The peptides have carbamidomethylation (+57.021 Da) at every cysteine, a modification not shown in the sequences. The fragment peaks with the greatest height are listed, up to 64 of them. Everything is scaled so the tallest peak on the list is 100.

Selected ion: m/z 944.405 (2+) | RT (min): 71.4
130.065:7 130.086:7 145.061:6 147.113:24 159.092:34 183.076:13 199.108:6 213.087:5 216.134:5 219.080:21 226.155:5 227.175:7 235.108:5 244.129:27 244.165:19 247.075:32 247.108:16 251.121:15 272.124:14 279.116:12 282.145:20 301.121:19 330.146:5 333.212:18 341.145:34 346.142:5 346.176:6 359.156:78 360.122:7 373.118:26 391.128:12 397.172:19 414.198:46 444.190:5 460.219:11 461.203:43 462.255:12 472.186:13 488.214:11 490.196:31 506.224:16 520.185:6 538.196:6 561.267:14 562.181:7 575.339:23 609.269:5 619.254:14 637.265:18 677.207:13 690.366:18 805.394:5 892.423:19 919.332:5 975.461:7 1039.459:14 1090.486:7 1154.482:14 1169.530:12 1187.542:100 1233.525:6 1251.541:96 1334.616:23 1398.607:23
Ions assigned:
m/z 147.113: y1
m/z 333.212: y3
m/z 462.255: y4
m/z 575.339: y5
m/z 690.366: y6
m/z 805.394: y7
m/z 892.423: y8
m/z 1039.459: y9
m/z 1154.482: y10
m/z 1251.541: y11
m/z 1398.607: y12
m/z 145.061: b2
m/z 244.129: b3
m/z 359.156: b4
m/z 490.196: b5
m/z 637.265: b6
m/z 130.086: y1-NH3
m/z 975.461: y9-CH4SO
m/z 1090.486: y10-CH4SO
m/z 1187.542: y11-CH4SO
m/z 1233.525: y11-H2O
m/z 1334.616: y12-CH4SO
m/z 341.145: b4-H2O
m/z 472.186: b5-H2O
m/z 619.254: b6-H2O
m/z 216.134: a3
m/z 609.269: a6
m/z 213.087: internal-PD
m/z 219.080: internal-DM-CO
m/z 247.075: internal-DM
m/z 251.121: internal-MF-CO
m/z 272.124: internal-GVD
m/z 279.116: internal-MF
m/z 346.142: internal-VDM
m/z 360.122: internal-PDM[Oxidation]
m/z 562.181: internal-PDM[Oxidation]SD
m/z 677.207: internal-PDM[Oxidation]SDD
Proposed sequence: SGVDMFPDM[Oxidation]SDDLESVK
Probability: 0.99
Mods: oxidation on M9 | Formula: C78H122N18O32S2 | Intensity explained: 66% | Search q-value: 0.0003 | Precursor neutral mass: 1886.795 Da | Termini: one end was not made by the enzyme | Order taken from the database: S1-G2, S15-V16

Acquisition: Digestion was done with trypsin. Mass spectrometer used: Q Exactive.